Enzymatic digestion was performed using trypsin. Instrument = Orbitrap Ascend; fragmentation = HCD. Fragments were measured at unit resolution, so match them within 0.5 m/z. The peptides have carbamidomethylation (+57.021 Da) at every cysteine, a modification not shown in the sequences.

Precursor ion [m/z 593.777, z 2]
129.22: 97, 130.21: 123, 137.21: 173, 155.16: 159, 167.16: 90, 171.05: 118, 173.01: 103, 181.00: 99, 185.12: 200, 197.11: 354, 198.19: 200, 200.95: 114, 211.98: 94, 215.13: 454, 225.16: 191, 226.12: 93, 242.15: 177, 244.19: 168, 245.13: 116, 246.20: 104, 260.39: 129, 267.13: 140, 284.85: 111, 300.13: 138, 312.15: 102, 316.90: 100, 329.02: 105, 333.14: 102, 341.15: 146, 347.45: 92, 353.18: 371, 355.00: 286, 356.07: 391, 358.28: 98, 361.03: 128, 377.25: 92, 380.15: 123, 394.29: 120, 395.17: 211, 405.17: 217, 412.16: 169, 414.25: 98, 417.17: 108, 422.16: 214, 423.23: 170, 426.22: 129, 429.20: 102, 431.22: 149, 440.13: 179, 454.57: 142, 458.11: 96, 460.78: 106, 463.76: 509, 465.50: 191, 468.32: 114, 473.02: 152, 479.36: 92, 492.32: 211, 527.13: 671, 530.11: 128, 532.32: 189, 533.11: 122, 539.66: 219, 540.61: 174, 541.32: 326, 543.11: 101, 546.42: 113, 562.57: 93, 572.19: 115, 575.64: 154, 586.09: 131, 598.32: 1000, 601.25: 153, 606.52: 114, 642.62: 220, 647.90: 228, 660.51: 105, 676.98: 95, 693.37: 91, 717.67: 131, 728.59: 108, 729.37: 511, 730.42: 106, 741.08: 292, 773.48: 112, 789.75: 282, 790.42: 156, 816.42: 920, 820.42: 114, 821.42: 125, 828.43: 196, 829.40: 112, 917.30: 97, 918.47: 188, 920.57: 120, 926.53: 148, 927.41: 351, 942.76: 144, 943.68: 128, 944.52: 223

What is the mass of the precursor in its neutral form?
Computed: 1185.539 Da. Method: (m/z − 1.00728) × 2.

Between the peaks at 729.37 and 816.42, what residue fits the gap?
The spacing of 87.05 matches serine (S), whose residue mass is 87.03.

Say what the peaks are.
155.16 → y1 +K[Label:13C(6)15N(2)]
412.16 → y3 +QE
527.13 → y4 +D
598.32 → y5 +A
729.37 → y6 +M
816.42 → y7 +S
944.52 → y8 +Q
267.13 → y2-NH3
394.29 → y3-H2O
927.41 → y8-NH3
225.16 → b2-H2O
353.18 → b3-H2O
215.13 → a2
730.42 → y6 iso1

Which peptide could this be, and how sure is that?
ELQSMADQEK[Label:13C(6)15N(2)], 99%

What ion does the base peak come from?
At m/z 598.32 the ion is y5, which denotes the last 5 residues (ADQEK), charge 1+.